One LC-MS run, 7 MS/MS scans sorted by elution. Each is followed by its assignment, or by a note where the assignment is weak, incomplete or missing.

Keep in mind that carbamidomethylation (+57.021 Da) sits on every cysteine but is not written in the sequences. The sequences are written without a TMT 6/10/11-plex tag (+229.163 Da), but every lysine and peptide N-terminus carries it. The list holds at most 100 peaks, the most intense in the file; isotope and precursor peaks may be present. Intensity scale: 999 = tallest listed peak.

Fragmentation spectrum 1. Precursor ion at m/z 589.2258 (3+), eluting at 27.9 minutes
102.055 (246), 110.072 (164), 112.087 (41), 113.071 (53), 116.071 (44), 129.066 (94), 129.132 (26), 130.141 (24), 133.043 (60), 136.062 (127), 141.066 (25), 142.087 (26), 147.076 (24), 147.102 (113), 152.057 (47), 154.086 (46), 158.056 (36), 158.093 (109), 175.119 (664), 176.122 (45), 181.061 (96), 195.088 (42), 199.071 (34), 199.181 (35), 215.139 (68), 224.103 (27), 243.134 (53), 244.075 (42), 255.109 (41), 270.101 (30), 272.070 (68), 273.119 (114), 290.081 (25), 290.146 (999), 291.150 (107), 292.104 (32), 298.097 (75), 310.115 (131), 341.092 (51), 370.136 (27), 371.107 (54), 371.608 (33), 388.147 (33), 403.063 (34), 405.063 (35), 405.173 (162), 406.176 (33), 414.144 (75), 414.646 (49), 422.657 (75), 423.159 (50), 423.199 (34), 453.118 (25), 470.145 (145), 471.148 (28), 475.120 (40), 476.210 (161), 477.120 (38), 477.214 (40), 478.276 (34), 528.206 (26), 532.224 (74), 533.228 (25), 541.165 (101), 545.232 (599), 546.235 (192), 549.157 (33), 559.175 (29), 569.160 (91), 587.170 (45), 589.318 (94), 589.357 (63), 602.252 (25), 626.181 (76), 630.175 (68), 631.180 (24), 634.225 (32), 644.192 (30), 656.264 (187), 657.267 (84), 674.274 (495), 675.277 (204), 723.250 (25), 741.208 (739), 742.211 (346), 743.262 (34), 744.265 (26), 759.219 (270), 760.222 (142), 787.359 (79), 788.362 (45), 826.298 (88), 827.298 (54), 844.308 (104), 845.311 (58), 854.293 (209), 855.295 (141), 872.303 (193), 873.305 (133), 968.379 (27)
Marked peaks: none made
Match: not identified

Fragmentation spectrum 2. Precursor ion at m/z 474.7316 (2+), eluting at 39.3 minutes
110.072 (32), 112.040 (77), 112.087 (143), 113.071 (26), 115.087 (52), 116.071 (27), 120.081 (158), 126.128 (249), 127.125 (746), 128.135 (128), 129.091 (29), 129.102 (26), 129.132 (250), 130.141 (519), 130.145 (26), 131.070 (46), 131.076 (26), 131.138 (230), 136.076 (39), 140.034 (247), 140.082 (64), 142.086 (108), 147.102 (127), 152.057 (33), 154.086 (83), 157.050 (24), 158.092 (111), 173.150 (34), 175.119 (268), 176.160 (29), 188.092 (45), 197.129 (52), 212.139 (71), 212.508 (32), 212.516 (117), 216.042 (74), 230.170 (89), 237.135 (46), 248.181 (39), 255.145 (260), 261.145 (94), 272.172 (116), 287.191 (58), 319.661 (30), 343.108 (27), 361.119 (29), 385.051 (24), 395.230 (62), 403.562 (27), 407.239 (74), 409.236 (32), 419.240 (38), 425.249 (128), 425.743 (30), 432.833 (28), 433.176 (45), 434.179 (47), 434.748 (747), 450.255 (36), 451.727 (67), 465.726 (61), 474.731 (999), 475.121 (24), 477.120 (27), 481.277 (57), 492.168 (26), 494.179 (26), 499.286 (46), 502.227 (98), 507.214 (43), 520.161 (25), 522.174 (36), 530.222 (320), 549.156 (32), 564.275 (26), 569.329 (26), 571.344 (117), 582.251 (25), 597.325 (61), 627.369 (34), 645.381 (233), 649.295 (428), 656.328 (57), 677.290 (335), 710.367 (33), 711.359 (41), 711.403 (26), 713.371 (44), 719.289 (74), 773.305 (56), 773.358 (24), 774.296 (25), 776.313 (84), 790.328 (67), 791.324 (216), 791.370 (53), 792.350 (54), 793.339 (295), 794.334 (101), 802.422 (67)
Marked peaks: none made
Match: unassigned

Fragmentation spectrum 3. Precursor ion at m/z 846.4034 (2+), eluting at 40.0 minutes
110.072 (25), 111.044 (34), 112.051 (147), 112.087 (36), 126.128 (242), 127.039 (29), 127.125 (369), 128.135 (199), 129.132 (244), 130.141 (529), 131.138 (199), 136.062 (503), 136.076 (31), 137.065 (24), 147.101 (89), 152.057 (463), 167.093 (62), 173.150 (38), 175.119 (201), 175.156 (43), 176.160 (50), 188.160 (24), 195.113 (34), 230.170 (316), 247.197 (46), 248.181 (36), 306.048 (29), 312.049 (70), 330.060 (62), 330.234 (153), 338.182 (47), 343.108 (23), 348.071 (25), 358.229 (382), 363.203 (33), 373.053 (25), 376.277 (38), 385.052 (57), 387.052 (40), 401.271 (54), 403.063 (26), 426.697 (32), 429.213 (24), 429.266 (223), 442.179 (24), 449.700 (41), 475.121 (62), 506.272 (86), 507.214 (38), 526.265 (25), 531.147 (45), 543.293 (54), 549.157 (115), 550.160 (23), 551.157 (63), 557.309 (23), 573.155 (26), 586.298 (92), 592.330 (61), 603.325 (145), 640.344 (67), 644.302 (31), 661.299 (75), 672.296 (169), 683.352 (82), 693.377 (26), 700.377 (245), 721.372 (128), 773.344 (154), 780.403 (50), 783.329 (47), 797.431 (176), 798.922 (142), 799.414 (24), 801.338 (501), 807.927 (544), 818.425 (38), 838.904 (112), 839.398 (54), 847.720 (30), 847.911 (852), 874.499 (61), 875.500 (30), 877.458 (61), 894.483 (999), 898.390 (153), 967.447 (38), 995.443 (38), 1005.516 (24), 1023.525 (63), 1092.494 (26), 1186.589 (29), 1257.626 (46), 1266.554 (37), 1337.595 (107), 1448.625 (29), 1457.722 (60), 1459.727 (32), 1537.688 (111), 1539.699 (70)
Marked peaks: none made
Match: unassigned

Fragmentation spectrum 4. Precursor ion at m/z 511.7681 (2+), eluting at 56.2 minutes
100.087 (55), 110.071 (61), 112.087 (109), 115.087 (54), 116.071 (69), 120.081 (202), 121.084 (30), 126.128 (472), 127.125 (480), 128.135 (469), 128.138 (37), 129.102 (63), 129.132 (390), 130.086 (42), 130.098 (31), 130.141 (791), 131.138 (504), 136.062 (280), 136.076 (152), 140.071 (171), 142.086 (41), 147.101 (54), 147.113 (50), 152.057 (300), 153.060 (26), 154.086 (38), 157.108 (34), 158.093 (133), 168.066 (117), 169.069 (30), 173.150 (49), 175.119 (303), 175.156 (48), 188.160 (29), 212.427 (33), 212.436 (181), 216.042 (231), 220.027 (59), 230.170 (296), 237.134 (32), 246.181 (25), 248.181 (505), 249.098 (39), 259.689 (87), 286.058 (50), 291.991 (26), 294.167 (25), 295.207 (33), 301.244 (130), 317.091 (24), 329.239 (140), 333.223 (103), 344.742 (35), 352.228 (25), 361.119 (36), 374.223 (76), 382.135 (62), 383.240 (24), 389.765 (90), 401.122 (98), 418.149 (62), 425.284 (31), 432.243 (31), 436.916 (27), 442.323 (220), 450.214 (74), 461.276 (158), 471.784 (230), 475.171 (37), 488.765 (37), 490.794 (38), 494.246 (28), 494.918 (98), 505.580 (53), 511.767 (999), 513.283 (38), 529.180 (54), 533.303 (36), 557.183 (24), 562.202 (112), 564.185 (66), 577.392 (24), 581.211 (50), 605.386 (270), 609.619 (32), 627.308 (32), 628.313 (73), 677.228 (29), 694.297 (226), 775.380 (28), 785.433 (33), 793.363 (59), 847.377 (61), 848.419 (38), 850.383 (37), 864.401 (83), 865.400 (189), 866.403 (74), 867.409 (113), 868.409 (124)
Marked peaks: none made
Match: no peptide assigned

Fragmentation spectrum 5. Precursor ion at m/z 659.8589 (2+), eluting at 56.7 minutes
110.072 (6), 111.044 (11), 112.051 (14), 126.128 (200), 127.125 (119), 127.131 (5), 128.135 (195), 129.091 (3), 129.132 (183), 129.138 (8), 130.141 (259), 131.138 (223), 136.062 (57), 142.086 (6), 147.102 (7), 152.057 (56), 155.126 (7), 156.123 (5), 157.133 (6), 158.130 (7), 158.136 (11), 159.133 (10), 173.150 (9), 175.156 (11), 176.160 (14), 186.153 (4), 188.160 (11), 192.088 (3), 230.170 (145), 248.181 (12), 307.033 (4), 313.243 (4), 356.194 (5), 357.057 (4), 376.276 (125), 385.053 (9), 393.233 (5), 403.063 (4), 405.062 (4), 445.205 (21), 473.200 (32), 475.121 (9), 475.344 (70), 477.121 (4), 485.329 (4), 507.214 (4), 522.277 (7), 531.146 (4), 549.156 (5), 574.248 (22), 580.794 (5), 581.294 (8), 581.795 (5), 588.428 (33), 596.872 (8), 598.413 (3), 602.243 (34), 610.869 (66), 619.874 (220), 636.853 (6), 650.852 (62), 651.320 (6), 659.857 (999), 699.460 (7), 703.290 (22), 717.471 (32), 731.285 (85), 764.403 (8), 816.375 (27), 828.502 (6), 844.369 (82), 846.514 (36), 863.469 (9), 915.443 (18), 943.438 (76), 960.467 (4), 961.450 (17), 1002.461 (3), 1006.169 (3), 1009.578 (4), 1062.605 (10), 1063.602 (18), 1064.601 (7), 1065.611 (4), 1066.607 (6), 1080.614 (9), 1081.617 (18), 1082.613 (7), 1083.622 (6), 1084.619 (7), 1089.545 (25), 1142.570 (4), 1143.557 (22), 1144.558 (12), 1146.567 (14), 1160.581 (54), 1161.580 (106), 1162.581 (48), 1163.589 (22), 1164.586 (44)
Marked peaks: none made
Match: unknown

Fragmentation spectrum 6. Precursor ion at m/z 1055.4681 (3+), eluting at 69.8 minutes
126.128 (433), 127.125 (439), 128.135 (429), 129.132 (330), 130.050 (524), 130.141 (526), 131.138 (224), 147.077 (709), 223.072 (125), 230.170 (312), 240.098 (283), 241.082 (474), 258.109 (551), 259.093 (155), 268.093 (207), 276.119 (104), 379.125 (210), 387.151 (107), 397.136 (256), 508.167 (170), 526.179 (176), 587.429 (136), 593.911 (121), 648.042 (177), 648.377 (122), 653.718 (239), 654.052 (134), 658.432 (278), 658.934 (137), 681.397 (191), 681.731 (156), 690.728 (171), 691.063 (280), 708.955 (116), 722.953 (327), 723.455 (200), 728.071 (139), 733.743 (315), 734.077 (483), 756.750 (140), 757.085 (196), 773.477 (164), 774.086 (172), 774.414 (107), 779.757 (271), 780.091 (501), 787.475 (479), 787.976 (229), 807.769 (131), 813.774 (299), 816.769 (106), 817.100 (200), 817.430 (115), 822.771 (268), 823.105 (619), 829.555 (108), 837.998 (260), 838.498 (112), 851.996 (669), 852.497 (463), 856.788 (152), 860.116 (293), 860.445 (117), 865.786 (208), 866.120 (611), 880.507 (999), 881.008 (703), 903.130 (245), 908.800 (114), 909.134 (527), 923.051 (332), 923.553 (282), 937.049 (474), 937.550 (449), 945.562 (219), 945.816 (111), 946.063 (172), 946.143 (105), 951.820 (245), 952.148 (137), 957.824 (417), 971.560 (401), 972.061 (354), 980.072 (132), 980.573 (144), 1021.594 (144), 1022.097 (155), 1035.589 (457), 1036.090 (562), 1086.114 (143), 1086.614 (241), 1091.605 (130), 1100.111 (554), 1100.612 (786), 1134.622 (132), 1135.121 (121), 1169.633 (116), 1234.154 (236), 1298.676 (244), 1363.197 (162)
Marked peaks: none made
Match: no reliable match

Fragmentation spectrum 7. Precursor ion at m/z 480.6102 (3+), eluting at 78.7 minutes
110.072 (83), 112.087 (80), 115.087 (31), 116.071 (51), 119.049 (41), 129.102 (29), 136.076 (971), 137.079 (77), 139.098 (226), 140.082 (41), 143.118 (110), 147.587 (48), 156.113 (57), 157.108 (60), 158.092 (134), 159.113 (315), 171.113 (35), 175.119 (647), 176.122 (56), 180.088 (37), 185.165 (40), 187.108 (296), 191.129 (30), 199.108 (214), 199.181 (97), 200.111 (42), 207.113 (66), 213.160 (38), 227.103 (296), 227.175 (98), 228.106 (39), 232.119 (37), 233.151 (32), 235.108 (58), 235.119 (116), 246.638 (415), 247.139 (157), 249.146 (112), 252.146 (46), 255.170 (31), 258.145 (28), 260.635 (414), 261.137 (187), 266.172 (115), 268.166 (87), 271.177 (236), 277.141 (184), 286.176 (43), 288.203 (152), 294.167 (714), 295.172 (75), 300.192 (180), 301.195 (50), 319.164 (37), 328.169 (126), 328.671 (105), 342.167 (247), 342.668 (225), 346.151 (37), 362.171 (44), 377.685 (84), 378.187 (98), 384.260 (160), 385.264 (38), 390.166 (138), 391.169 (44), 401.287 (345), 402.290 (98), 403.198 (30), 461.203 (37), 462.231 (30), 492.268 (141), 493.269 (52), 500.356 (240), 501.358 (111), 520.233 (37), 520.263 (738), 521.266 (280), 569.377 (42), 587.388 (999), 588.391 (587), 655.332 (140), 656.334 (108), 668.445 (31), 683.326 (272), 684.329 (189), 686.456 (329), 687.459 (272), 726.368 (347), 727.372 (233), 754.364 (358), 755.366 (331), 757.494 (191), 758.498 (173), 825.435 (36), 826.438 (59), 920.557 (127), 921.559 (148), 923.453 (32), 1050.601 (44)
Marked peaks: none made
Match: not identified

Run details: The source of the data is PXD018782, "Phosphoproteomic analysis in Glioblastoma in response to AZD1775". This sample is of Homo sapiens origin. Experimental condition: strain: patient-derived xenograft line GBM22; material: glioblastoma xenograft tumour tissue; health: glioblastoma; method: TMT6plex labelling. Proteolytic enzyme: trypsin. Fragmentation method: HCD.